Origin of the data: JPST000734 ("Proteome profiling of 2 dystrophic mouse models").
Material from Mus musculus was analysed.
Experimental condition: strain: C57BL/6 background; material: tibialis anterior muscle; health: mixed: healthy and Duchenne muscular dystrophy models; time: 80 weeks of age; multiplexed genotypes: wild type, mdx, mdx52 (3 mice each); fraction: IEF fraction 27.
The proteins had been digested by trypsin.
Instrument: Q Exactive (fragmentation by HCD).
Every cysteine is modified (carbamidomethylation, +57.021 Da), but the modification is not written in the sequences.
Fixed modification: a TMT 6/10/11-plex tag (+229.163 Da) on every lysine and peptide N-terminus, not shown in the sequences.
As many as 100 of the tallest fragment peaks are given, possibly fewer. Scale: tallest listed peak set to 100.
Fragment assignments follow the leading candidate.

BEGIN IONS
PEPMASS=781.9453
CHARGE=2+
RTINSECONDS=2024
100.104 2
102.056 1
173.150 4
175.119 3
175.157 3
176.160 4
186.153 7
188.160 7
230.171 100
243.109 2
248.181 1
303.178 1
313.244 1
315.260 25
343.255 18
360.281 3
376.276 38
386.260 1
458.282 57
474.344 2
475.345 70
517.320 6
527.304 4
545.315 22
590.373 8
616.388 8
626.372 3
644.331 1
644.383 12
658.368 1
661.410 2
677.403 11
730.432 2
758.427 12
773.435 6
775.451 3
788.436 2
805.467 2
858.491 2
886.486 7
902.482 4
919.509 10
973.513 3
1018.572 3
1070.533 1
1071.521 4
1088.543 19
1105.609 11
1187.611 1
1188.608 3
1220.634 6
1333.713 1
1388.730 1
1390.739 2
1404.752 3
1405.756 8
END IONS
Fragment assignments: whole tag 230.171, NQ internal 243.109, a1 315.260, b1 343.255, y1 376.276, b2 458.282, y2 475.345, a3 517.320, b3-H2O 527.304, b3 545.315, y3 590.373, a4 616.388, b4-H2O 626.372, b4 644.383, y4 677.403, a5 730.432, b5 758.427, precursor-NH3++ 773.435, y5-NH3 788.436, y5 805.467, a6 858.491, b6 886.486, y6-NH3 902.482, y6 919.509, b7 973.513, y7 1018.572, b8-H2O 1070.533, b8-NH3 1071.521, b8 1088.543, y8 1105.609, b9 1187.611, y9 1220.634
Peptide call: IN(+0.98)SVNQSDVK (firm, 99%)
Modified residues: deamidation on N2 | Elemental formula: C61[13C]8H117N15[15N]2O23 | Calculated mass: 1561.8717 Da | Precursor error: +2.8 ppm | Species: Mus musculus | Neutral mass: 1561.876 Da